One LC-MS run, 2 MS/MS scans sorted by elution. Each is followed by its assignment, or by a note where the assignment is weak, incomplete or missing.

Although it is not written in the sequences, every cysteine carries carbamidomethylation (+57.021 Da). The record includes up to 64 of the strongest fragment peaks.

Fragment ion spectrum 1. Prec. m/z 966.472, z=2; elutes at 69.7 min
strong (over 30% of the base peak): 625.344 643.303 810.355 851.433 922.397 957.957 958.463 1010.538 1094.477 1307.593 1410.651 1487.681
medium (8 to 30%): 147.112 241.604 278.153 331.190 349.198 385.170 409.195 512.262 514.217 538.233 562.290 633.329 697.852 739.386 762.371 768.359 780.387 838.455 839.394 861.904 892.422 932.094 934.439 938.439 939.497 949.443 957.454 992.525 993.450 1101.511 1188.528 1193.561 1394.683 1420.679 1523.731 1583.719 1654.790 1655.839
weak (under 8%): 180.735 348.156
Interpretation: (+26)-KGHYLNVTAPTADEMMK [moderate]
Ion assignments: y1 = 147.11; y2 = 278.15; b3-H2O = 331.19; b3 = 349.20; int(PTAD) = 385.17; y3 = 409.20; b4 = 512.26; y4 = 538.23; b5 = 625.34; b13^2 = 697.85; b6 = 739.39; b14^2 = 762.37; b7 = 838.46; y8 = 922.40; b8 = 939.50; parent-H2O^2 = 957.45; parent-NH3^2 = 957.96; parent-NH3^2 iso1 = 958.46; b9-H2O = 992.53; y9 = 993.45; b9 = 1010.54; y10 = 1094.48; y11 = 1193.56; y12 = 1307.59; b13 = 1394.68; y13 = 1420.68; b14 = 1523.73; y14 = 1583.72; b15 = 1654.79

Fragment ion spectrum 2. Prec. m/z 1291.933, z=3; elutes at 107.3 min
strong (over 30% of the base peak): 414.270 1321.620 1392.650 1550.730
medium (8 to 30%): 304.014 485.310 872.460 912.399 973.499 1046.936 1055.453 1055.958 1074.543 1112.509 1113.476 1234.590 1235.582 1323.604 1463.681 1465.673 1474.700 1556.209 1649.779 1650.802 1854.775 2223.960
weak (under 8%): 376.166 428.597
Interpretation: DATPM(ox)FVYGVNHNDYNGQAIVSAASCTTNCLAPVAK selected as M+1 [weak]; else DATPMFVYGVNH(ox)NDYNGQAIVSAASCTTNCLAPVAK selected as M+1 [weak]
Ion assignments (top candidate): y4 = 414.27; y5 = 485.31; y8 = 872.46; y9 = 973.50; b19-H2O^2 = 1046.94; b19^2 = 1055.96; y10 = 1074.54; b20^2 = 1112.51; y11 = 1234.59; y12 = 1321.62; y13 = 1392.65; y14 = 1463.68; y15 = 1550.73; y16 = 1649.78; b16 = 1854.78; b20 = 2223.96

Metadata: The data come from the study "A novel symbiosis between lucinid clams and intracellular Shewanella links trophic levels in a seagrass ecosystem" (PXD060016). Recorded for this sample: organism: Loripes orbiculatus with symbionts (Candidatus Thiodiazotropha taylori, Shewanella sp.); material: gill tissue; setting: intertidal seagrass sediment. The enzyme used for digestion was trypsin. Spectra were acquired by HCD fragmentation; the instrument was Q Exactive HF.